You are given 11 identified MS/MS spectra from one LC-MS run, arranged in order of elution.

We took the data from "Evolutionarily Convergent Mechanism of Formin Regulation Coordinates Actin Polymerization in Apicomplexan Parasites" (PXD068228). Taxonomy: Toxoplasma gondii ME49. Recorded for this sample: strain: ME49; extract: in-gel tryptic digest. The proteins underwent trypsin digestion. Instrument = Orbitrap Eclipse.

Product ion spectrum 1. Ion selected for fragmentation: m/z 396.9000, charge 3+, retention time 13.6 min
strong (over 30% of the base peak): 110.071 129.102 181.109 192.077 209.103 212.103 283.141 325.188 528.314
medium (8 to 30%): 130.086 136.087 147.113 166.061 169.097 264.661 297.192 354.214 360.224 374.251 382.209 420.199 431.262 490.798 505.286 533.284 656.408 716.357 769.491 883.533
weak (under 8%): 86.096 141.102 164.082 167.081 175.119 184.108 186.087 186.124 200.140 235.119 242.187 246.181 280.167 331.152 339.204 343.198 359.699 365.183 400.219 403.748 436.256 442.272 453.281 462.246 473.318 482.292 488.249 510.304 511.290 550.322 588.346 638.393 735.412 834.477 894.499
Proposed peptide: AHPNLKPANVK
Assignment confidence: 99%
Modified residues: none
Formula: C53H89N17O14
Backbone bonds with an ion: 9 of 10
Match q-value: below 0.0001
From protein: Rhoptry neck protein RON8 (RON8, S8F1T4)
Position in protein: 927-937
Neutral mass: 1187.678 Da
Assignments: {"imm L/I": 86.096, "imm H": 110.071, "y1-H2O": 129.102, "y1-NH3": 130.086, "int PA-CO": 141.102, "y1": 147.113, "int PA": 169.097, "a2": 181.109, "int PN-CO": 184.108, "int AN": 186.087, "b2": 209.103, "int PN": 212.103, "int HP": 235.119, "int LK": 242.187, "y2": 246.181, "y5 2+": 264.661, "int PAN": 283.141, "int KPA": 297.192, "int PNL": 325.188, "y3-NH3": 343.198, "y3": 360.224, "int PANV": 382.209, "b4": 420.199, "y4": 431.262, "y8 2+": 442.272, "int PNLK": 453.281, "int HPNL": 462.246, "y9 2+": 490.798, "a5": 505.286, "y5-NH3": 511.290, "y5": 528.314, "b5": 533.284, "y6": 656.408, "y7": 769.491, "y8": 883.533}

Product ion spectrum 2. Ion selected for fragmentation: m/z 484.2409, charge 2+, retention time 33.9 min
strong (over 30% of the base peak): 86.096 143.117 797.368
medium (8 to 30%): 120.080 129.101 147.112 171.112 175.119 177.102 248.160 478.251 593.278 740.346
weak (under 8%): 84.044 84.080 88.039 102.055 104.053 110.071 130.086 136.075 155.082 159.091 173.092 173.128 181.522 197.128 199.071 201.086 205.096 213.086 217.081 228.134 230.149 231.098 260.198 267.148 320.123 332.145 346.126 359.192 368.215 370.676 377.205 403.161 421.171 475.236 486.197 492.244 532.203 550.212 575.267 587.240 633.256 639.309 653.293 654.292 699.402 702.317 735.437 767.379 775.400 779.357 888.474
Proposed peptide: GLGFDTETK
Assignment confidence: 99%
Modified residues: none
Formula: C42H66N10O16
Backbone bonds with an ion: 7 of 8
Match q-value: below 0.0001
From protein: Pyrophosphate--fructose 6-phosphate 1-phosphotransferase (PFKII, A0A125YKV6)
Position in protein: 853-861
Neutral mass: 966.467 Da
Assignments: {"imm E-H2O": 84.044, "imm K-NH3": 84.080, "imm L/I": 86.096, "imm D": 88.039, "imm E": 102.055, "imm F": 120.080, "y1-H2O": 129.101, "y1-NH3": 130.086, "a2": 143.117, "y1": 147.112, "b2": 171.112, "int GF-CO": 177.102, "int DT-H2O": 199.071, "int GF": 205.096, "int TE-H2O": 213.086, "int DT": 217.081, "b3": 228.134, "y2-H2O": 230.149, "int TE": 231.098, "y2": 248.160, "int GFD": 320.123, "int TET": 332.145, "int DTE": 346.126, "y3-H2O": 359.192, "y6 2+": 370.676, "y3": 377.205, "int GFDT": 421.171, "p-H2O 2+": 475.236, "y4": 478.251, "y5-H2O": 575.267, "y5": 593.278, "y6": 740.346, "y7-H2O": 779.357, "y7": 797.368}

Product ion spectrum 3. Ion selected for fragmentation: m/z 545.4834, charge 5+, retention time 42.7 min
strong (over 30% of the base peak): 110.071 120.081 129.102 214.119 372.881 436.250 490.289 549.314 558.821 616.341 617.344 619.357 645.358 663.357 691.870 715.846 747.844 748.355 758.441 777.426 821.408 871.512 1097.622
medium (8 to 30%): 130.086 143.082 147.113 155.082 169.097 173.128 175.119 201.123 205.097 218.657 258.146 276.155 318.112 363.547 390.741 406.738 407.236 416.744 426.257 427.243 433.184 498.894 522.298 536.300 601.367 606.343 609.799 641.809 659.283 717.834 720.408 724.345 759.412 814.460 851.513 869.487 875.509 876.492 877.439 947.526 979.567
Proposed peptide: KRVPAEVAQHLPDEGM[+15.9949]KPSDFVEK
Assignment confidence: 99%
Modified residues: oxidation on M16
Formula: C119H191N33O38S
Backbone bonds with an ion: 12 of 23
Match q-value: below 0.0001
From protein: Eukaryotic translation initiation factor 3 subunit C (TGME49_294620, S8GL66)
Position in protein: 528-551
Neutral mass: 2722.381 Da
Assignments: {"imm H": 110.071, "imm F": 120.081, "y1-H2O": 129.102, "y1-NH3": 130.086, "y1": 147.113, "y2-H2O": 258.146, "y2": 276.155, "b10 3+": 372.881, "b7 2+": 390.741, "b8 2+": 426.257, "b9 2+": 490.289, "y13 3+": 498.894, "y4": 522.298, "b10 2+": 558.821, "b11-H2O 2+": 606.343, "y11 2+": 641.809, "y13-CH4SO 2+": 715.846, "y6": 724.345, "y13 2+": 747.844, "y20 3+": 748.355, "y7": 821.408, "b8": 851.513, "b9": 979.567}
Another precursor seems to contribute: AAAVGTPVFTR, charge 2, m/z 545.31; its peaks: b2 143.082, y1 175.119, b3 214.119, y5 619.357, y6 720.408, y7 777.426, y8 876.492, y9 947.526

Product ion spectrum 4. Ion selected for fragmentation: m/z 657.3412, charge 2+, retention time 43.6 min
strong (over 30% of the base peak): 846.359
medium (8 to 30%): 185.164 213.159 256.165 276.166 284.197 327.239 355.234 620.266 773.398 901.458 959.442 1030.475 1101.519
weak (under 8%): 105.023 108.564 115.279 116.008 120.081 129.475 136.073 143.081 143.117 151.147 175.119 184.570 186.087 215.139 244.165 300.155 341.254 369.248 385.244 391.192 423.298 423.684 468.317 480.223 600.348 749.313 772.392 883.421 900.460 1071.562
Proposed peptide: VIAALPEGGDDTR
Assignment confidence: 99%
Modified residues: none
Formula: C55H92N16O21
Backbone bonds with an ion: 9 of 12
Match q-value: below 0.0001
From protein: Rhoptry kinase family protein ROP20 (ROP20, A0A125YSX4)
Position in protein: 483-495
Neutral mass: 1312.668 Da
Assignments: {"int AA": 143.081, "y1": 175.119, "a2": 185.164, "b2": 213.159, "int IAA": 256.165, "y2": 276.166, "b3": 284.197, "a4": 327.239, "b4": 355.234, "int IAAL": 369.248, "y3": 391.192, "y8 2+": 423.684, "b5": 468.317, "y9 2+": 480.223, "y6": 620.266, "y7": 749.313, "y8": 846.359, "y9": 959.442, "y10": 1030.475, "y11": 1101.519}

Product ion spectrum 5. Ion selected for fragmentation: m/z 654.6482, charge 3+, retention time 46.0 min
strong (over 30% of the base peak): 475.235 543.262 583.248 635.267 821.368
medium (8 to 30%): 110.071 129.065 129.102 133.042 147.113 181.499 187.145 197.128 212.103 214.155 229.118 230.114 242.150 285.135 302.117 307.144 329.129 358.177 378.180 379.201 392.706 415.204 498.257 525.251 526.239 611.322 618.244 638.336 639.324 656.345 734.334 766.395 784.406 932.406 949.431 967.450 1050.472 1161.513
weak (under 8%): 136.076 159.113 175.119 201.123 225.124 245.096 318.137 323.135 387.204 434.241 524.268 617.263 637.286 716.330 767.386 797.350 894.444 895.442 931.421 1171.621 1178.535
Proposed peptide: QIGPM[+15.9949]IQQTQSVC[+57.0215]PAC[+57.0215]K
Assignment confidence: 99%
Modified residues: oxidation on M5, carbamidomethylation on C13 and carbamidomethylation on C16
Formula: C80H136N24O27S3
Backbone bonds with an ion: 13 of 16
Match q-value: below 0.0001
From protein: DnaJ family chaperone, putative (TGME49_311240, A0A125YKU4)
Position in protein: 186-202
Neutral mass: 1960.923 Da
Assignments: {"y1-H2O": 129.102, "imm C(cam)": 133.042, "y1": 147.113, "int QT-H2O": 212.103, "a2": 214.155, "b2-NH3": 225.124, "int QT": 230.114, "b2": 242.150, "int PM[+15.9949]": 245.096, "int GPM[+15.9949]": 302.117, "y2": 307.144, "y5 2+": 318.137, "int C[+57.0215]PA": 329.129, "y3": 378.180, "b4-NH3": 379.201, "int IGPM[+15.9949]": 415.204, "y4": 475.235, "b5-H2O": 525.251, "b5-NH3": 526.239, "b5": 543.262, "y5-NH3": 618.244, "y5": 635.267, "b6-H2O": 638.336, "b6-NH3": 639.324, "b6": 656.345, "y6": 734.334, "b7-H2O": 766.395, "b7-NH3": 767.386, "b7": 784.406, "y7": 821.368, "b8-H2O": 894.444, "b8-NH3": 895.442, "y8-H2O": 931.421, "y8-NH3": 932.406, "y8": 949.431, "y9": 1050.472, "y10-NH3": 1161.513, "y10": 1178.535}

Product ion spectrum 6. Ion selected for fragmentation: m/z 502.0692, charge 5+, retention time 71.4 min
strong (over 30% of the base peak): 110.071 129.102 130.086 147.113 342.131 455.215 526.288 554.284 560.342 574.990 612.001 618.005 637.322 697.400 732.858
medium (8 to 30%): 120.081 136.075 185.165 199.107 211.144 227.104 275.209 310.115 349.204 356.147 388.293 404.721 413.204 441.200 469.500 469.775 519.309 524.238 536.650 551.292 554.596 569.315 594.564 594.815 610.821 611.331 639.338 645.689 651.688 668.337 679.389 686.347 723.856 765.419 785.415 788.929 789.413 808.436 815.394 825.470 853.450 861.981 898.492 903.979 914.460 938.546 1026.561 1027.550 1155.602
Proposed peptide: LPEDVTEDSLRDVVLQHGDLKK
Assignment confidence: 99%
Modified residues: none
Formula: C108H180N30O38
Backbone bonds with an ion: 13 of 21
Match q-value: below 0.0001
From protein: RNA recognition motif-containing protein (TGME49_223930, A0A125YNA1)
Position in protein: 73-94
Neutral mass: 2505.310 Da
Assignments: {"imm H": 110.071, "y1-H2O": 129.102, "y1-NH3": 130.086, "y1": 147.113, "int PE-CO": 199.107, "b2": 211.144, "int PE": 227.104, "y2": 275.209, "int HGD": 310.115, "int PED": 342.131, "y6 2+": 349.204, "y3": 388.293, "y7-NH3 2+": 404.721, "int PEDV": 441.200, "b4": 455.215, "y8 2+": 469.775, "y9 2+": 519.309, "a5": 526.288, "y14 3+": 536.650, "b5": 554.284, "y5": 560.342, "y15 3+": 574.990, "y16 3+": 618.005, "b6-H2O": 637.322, "y17 3+": 651.688, "y6-H2O": 679.389, "y6": 697.400, "y7-NH3": 808.436, "y15 2+": 861.981, "y8": 938.546, "y18 2+": 1026.561}

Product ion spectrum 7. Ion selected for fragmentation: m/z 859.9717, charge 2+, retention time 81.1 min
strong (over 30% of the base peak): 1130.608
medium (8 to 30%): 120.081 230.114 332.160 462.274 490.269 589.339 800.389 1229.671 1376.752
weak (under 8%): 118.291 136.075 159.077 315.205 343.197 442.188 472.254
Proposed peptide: TGALFVPSAGESSLALAK
Assignment confidence: 90%
Modified residues: none
Formula: C77H127N19O25
Backbone bonds with an ion: 5 of 17
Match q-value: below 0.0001
From protein: Uncharacterized protein (TGME49_214600, S8G4F0)
Position in protein: 3667-3684
Neutral mass: 1717.929 Da
Assignments: {"imm F": 120.081, "b2": 159.077, "b3": 230.114, "a4": 315.205, "b4": 343.197, "a5": 462.274, "b5-H2O": 472.254, "b5": 490.269, "b6": 589.339, "y12": 1130.608, "y13": 1229.671, "y14": 1376.752}

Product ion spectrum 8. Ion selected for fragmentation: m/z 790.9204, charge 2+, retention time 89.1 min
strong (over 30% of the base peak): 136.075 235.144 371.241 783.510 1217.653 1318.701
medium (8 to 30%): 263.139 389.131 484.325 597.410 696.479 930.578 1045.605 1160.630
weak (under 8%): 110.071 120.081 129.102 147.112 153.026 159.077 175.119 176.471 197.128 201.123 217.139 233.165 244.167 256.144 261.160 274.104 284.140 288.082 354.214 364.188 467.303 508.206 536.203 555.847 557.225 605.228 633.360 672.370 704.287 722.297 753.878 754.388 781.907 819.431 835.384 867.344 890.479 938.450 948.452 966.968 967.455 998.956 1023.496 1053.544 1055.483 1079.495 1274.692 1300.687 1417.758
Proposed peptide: YVTGDDFSVIIPVR
Assignment confidence: 99%
Modified residues: none
Formula: C73H113N17O22
Backbone bonds with an ion: 12 of 13
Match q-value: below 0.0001
From protein: Polypeptide n-acetylgalactosaminyltransferase 12, putative (TGME49_258770, A0A125YYQ7)
Position in protein: 148-161
Neutral mass: 1579.826 Da
Assignments: {"imm F": 120.081, "imm Y": 136.075, "int TG": 159.077, "y1": 175.119, "int PV": 197.128, "int VT": 201.123, "a2": 235.144, "b2": 263.139, "int TGD": 274.104, "int GDD": 288.082, "y3-NH3": 354.214, "b3": 364.188, "y3": 371.241, "int TGDD": 389.131, "y4": 484.325, "y5": 597.410, "y6": 696.479, "p-H2O 2+": 781.907, "y7": 783.510, "y8": 930.578, "y9": 1045.605, "b10-H2O": 1079.495, "y10": 1160.630, "y11": 1217.653, "y12-H2O": 1300.687, "y12": 1318.701, "y13": 1417.758}

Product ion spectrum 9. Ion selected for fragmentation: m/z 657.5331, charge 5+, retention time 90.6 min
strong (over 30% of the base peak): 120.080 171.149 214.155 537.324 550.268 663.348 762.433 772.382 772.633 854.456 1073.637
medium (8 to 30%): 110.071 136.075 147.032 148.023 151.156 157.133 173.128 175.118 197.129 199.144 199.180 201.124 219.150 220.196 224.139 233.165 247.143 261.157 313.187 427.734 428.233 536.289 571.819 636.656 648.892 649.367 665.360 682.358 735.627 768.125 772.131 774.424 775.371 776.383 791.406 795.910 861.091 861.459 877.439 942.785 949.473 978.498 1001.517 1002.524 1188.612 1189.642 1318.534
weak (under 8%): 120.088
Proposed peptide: VVFIDEHGLDDFEVSHQKPLTDVIGSMGAK
Assignment confidence: 90%
Modified residues: none
Formula: C146H227N37O47S
Backbone bonds with an ion: 8 of 29
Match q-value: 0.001
From protein: Transmembrane protein (TGME49_289380, S8F388)
Position in protein: 844-873
Neutral mass: 3282.629 Da
Assignments: {"imm H": 110.071, "imm F": 120.080, "a2": 171.149, "b2": 199.144, "y2-NH3": 201.124, "y6": 550.268, "y7": 663.348, "y8": 762.433, "y24 3+": 861.091, "y9": 877.439, "y10": 978.498, "y12": 1188.612}

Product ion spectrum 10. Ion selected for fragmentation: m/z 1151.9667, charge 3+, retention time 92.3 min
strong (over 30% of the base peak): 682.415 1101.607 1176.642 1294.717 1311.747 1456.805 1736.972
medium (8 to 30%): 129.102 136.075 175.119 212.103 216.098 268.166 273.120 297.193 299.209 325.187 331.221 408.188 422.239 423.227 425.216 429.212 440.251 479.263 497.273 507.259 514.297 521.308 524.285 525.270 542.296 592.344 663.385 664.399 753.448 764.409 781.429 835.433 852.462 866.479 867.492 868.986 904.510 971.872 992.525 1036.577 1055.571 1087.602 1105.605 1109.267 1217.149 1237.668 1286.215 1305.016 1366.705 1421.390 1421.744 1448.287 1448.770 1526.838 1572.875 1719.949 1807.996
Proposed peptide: GVSQGLPGGLPVAATNNLAPLSQPLPHNAPPVEIK
Assignment confidence: 90%
Modified residues: none
Formula: C155H253N43O46
Backbone bonds with an ion: 11 of 34
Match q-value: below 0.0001
From protein: RNA recognition motif-containing protein (TGME49_268200, A0A125YJ75)
Position in protein: 69-103
Neutral mass: 3452.878 Da
Assignments: {"a2": 129.102, "int PGG": 212.103, "int SQ": 216.098, "int GLP": 268.166, "int SQG": 273.120, "int GLPG": 325.187, "int PGGLP": 422.239, "int PPVE": 423.227, "b5": 429.212, "int PVAAT": 440.251, "a6": 514.297, "int PGGLPV": 521.308, "b6-H2O": 524.285, "b6-NH3": 525.270, "b6": 542.296, "y6-H2O": 664.399, "y6": 682.415, "y7": 753.448, "b10": 866.479, "y8": 867.492, "y16 2+": 868.986, "y17 2+": 904.510, "y10": 1101.607, "y24-NH3 2+": 1237.668, "y25-NH3 2+": 1286.215, "y25 2+": 1294.717, "y12": 1311.747, "y29-NH3 2+": 1448.287, "y29 2+": 1456.805, "y14": 1526.838, "y16-NH3": 1719.949, "y16": 1736.972, "y17": 1807.996}

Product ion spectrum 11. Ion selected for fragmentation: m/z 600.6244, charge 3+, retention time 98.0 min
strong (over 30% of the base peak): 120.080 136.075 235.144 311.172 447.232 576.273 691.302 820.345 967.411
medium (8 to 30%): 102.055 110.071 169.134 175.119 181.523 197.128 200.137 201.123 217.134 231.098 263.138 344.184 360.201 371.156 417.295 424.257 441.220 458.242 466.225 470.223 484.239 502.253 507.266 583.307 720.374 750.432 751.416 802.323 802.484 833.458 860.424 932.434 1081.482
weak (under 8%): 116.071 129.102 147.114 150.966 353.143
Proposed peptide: YVFPVNLFEDESGQR
Assignment confidence: 99%
Modified residues: none
Formula: C82H118N20O26
Backbone bonds with an ion: 10 of 14
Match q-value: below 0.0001
From protein: PH domain-containing protein (TGME49_202120, S8GEJ5)
Position in protein: 1069-1083
Neutral mass: 1798.851 Da
Assignments: {"imm E": 102.055, "imm F": 120.080, "imm Y": 136.075, "int PV-CO": 169.134, "y1": 175.119, "int PV": 197.128, "a2": 235.144, "b2": 263.138, "int PVN": 311.172, "y3": 360.201, "int PVNL": 424.257, "y4": 447.232, "int FPVN": 458.242, "b4": 507.266, "y5": 576.273, "y6": 691.302, "b6": 720.374, "y7-H2O": 802.323, "y7": 820.345, "b7": 833.458, "y8": 967.411}